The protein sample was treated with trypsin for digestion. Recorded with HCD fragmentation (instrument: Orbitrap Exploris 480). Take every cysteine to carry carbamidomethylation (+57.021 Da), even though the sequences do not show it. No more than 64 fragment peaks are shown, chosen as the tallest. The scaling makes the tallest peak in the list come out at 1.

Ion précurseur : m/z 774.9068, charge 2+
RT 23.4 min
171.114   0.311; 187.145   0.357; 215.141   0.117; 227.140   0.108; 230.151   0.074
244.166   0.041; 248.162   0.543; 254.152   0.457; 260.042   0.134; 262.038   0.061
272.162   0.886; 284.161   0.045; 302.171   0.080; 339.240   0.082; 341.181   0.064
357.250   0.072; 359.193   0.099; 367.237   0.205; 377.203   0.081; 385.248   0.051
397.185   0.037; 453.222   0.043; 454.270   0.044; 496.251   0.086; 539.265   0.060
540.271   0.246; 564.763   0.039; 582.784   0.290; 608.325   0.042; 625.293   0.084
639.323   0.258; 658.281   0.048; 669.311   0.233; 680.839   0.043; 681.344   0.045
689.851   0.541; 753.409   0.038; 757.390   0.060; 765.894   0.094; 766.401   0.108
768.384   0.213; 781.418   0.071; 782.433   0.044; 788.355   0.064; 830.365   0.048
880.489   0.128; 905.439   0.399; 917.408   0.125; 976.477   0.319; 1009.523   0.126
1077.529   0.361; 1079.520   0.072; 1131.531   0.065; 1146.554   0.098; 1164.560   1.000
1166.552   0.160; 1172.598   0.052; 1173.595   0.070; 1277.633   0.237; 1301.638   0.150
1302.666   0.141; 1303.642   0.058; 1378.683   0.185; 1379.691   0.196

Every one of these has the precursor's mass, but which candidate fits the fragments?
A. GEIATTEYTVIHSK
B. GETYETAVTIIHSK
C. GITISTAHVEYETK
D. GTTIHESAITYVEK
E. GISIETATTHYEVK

C (GITISTAHVEYETK).

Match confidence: 0.99
Interpreted peaks:
171.114 → b2
187.145 → internal-IT-CO
215.141 → internal-IT
230.151 → y2-H2O
244.166 → a3
248.162 → y2
254.152 → b3-H2O
272.162 → b3
284.161 → internal-TIS-H2O
302.171 → internal-TIS
357.250 → a4
359.193 → y3-H2O
367.237 → b4-H2O
377.203 → y3
385.248 → b4
397.185 → internal-STAH
453.222 → y7(2+)
454.270 → b5-H2O
539.265 → y9(2+)
540.271 → y4
582.784 → y10(2+)
639.323 → y11(2+)
669.311 → y5
680.839 → y12-H2O(2+)
681.344 → y12-NH3(2+)
689.851 → y12(2+)
765.894 → parent-H2O(2+)
766.401 → parent-H2O(2+)+i
768.384 → y6
781.418 → b8
880.489 → b9
905.439 → y7
976.477 → y8
1009.523 → b10
1077.529 → y9
1146.554 → y10-H2O
1164.560 → y10
1172.598 → b11
1173.595 → b11+i
1277.633 → y11
1301.638 → b12
1378.683 → y12
1379.691 → y12+i